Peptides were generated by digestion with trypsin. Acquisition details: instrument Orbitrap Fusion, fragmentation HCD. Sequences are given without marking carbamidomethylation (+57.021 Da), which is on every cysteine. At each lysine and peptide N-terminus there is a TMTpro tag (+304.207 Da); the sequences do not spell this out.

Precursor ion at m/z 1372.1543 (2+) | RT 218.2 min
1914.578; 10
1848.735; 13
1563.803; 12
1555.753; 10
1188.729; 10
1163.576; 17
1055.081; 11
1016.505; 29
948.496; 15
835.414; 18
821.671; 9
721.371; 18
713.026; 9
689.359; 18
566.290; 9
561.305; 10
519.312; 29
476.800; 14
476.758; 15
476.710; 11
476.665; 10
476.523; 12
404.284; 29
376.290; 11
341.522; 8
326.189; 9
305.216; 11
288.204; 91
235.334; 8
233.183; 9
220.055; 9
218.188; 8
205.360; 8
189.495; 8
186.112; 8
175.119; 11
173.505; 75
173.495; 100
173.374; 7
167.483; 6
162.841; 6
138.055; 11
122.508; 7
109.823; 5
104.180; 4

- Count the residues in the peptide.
  22 amino acid residues.

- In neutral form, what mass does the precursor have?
  In daltons, 2742.294, from (m/z − 1.00728) × 2.

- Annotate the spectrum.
  y2 at 288.20 | y10 at 1016.51 | b2 at 519.31 | b1 at 404.28 | b5 at 835.41 | y7 at 689.36 | b4 at 721.37 | y11 at 1163.58 | b6 at 948.50 | y1 at 175.12 | a1 at 376.29 | tag ion at 305.22 | y5 at 561.31

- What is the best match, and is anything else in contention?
  1) VDSDNLCTEEIFPTEGAGTDLR	99%

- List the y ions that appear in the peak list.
  y1, y2, y5, y7, y10 and y11.

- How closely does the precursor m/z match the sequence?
  Since the calculated m/z is 1372.1562, the error works out to -1.4 ppm.